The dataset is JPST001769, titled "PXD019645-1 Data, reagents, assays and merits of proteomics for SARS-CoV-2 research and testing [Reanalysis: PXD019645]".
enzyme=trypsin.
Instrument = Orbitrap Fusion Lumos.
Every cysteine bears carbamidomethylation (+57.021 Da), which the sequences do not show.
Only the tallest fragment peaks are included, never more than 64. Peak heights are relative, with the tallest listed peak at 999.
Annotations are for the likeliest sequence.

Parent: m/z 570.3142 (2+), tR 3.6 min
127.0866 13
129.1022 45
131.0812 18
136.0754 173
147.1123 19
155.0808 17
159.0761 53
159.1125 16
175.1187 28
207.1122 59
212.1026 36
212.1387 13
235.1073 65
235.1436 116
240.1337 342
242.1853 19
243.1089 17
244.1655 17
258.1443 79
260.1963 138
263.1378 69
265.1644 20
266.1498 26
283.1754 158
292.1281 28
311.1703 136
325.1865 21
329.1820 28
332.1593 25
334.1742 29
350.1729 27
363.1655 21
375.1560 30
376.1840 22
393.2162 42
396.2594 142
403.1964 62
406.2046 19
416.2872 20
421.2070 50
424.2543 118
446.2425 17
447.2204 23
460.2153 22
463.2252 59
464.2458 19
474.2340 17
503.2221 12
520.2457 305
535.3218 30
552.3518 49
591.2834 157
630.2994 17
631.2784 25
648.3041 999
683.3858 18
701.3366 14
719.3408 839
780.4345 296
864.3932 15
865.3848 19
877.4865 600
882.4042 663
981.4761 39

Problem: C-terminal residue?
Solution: Residue: lysine (K).

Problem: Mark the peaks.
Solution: y1 +K 147.1123, y2 +P 244.1655, y6 683.3858, y7 +P 780.4345, y8 +P 877.4865, b2 +YV 263.1378, y1-H2O 129.1022, a2 235.1436, immonium Y 136.0754

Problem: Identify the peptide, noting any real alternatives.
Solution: YVPPEGRPPK
Certainty: firm, 98%

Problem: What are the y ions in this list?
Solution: y1, y2, y6, y7 and y8.

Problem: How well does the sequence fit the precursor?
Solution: From the calculated m/z, 570.3140, an error of +0.3 ppm follows.